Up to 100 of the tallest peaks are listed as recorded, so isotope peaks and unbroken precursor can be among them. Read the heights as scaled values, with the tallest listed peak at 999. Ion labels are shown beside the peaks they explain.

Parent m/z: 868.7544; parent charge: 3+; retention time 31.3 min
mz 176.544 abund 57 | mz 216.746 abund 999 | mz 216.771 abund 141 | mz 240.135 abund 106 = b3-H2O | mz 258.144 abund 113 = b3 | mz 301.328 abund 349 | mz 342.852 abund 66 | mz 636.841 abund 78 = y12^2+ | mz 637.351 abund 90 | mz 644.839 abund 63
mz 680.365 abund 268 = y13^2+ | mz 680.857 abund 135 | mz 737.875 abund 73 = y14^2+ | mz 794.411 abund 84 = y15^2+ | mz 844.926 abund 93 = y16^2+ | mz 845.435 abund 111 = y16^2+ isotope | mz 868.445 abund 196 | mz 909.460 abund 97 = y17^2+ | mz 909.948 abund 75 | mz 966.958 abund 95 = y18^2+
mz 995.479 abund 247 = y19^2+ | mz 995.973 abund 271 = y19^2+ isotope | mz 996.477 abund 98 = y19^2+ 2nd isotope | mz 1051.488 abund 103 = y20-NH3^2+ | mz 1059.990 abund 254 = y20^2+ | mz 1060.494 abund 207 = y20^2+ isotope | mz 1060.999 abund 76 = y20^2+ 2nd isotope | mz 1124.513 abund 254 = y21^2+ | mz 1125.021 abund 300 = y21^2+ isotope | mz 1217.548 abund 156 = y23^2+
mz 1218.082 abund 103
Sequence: VASVEEGDETLDSPGSQSRGTARQK
Chance of being right: 0.90
Formula: C104H174N34O44 | Error: -0.4 ppm | Backbone bonds with an ion: 12 of 24 | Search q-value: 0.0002 | Source protein: 1-phosphatidylinositol 4,5-bisphosphate phosphodiesterase eta-2 (Plch2, A2AP18) | Residues: 674-698 | Protein's organism: Mus musculus | Neutral mass: 2603.241 Da | Stretches of unproven order: V1-A2, P14-K25

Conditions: Taxon: Mus musculus. Experimental condition: strain: C57BL/10J; extract: SDS lysate, MED FASP LysC and trypsin digest. Digest: trypsin. These are HCD spectra acquired on Q Exactive HF.